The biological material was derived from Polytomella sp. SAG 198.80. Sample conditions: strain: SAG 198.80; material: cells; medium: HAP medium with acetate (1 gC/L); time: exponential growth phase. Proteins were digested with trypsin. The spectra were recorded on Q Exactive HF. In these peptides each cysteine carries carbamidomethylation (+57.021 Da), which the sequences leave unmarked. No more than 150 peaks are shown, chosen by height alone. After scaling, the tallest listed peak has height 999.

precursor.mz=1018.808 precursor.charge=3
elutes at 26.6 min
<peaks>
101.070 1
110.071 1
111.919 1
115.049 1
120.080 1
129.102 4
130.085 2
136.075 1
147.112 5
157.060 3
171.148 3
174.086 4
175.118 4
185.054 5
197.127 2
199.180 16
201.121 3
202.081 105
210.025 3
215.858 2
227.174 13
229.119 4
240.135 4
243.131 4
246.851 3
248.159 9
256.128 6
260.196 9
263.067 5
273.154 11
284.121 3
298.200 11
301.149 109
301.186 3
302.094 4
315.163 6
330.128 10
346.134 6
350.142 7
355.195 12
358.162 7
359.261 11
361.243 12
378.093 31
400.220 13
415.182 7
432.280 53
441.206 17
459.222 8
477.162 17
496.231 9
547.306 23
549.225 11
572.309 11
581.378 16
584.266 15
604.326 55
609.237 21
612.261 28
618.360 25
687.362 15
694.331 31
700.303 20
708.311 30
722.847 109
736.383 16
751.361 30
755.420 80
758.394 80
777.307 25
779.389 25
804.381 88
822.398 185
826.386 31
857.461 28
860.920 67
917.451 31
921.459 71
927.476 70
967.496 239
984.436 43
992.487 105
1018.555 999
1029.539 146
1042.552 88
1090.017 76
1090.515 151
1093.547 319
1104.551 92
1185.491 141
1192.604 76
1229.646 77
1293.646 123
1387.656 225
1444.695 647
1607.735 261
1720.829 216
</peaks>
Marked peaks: immonium H 110.071, y1-H2O 129.102, y1-NH3 130.085, immonium Y 136.075, y1 147.112, a2 174.086, b2-NH3 185.054, internal-IL-CO 199.180, internal-SI 201.121, b2 202.081, internal-IL 227.174, y2 260.196, internal-DM(ox) 263.067, a3 273.154, b3-NH3 284.121, b3 301.149, internal-NSI 315.163, internal-VDD 330.128, internal-GSNS 346.134, internal-HPD 350.142, y3 359.261, internal-DDM(ox) 378.093, b4 400.220, internal-VDDM(ox) 477.162, internal-HCVV 496.231, internal-PDHCV 609.237, b6-H2O 612.261, y5 618.360, y12++ 694.331, internal-PDHCVV 708.311, y13++ 722.847, y6 755.420, b7 777.307, y14++ 804.381, y15++ 860.920, y16++ 917.451, y8 967.496, y20++ 1090.017, y20++ M+1 1090.515, y9 1104.551, y12 1387.656, y13 1444.695, y14 1607.735, y15 1720.829
ID: SNVVDDM(ox)VGSNSILYGPGEHPDHCVVIK
Reliability: near certain
Elemental formula: C130H204N36O45S2 | Calculated mass: 3053.4223 Da | Matched intensity: 49% | Observed mass: 3053.402 Da